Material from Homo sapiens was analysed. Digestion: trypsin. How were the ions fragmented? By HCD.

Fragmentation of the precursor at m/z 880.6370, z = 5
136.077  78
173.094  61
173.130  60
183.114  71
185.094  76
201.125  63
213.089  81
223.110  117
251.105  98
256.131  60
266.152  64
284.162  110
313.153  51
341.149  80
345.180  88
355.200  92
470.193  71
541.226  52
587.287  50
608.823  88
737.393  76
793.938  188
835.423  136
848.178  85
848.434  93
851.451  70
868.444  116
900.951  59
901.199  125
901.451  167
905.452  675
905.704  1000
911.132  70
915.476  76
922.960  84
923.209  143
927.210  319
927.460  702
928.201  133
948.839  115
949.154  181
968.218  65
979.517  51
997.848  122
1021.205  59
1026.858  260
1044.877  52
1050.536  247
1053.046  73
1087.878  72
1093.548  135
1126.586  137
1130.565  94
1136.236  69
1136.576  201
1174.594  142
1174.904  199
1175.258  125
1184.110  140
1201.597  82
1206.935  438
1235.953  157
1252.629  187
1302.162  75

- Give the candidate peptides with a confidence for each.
  VTTAASYSPDQEASFLQVHDFFQQDLKEGFHVSMLNRR, 0.99

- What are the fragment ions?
  * 136.08 = imm. Y
* 173.13 = a2
* 183.11 = b2-H2O
* 201.13 = b2
* 284.16 = b3-H2O
* 341.15 = internal-PDQ
* 345.18 = internal-TTAA
* 355.20 = b4-H2O
* 470.19 = internal-PDQE
* 541.23 = internal-PDQEA
* 608.82 = y10²⁺
* 737.39 = y12²⁺
* 793.94 = y13²⁺
* 835.42 = y20³⁺
* 851.45 = y14²⁺
* 868.44 = y21³⁺
* 911.13 = y22³⁺
* 915.48 = y15²⁺
* 948.84 = y23³⁺
* 979.52 = y16²⁺
* 997.85 = y24³⁺
* 1026.86 = y25³⁺
* 1050.54 = y26³⁺
* 1053.05 = y17²⁺
* 1093.55 = y27³⁺
* 1126.59 = y18²⁺
* 1136.24 = y28³⁺
* 1136.58 = y28³⁺ isotope
* 1174.59 = y29³⁺
* 1184.11 = y19²⁺
* 1206.94 = y30³⁺
* 1235.95 = y31³⁺
* 1252.63 = y20²⁺
* 1302.16 = y21²⁺

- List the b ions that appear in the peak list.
  b2.

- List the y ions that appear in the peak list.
  y10, y12, y13, y14, y15, y16, y17, y18, y19, y20, y21, y22, y23, y24, y25, y26, y27, y28, y29, y30 and y31.

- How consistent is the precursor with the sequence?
  Error in ppm: +8.1 (calculated m/z 880.6298).

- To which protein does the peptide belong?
  Voltage-dependent calcium channel gamma-4 subunit (CACNG4, Q9UBN1), residues 286 to 323.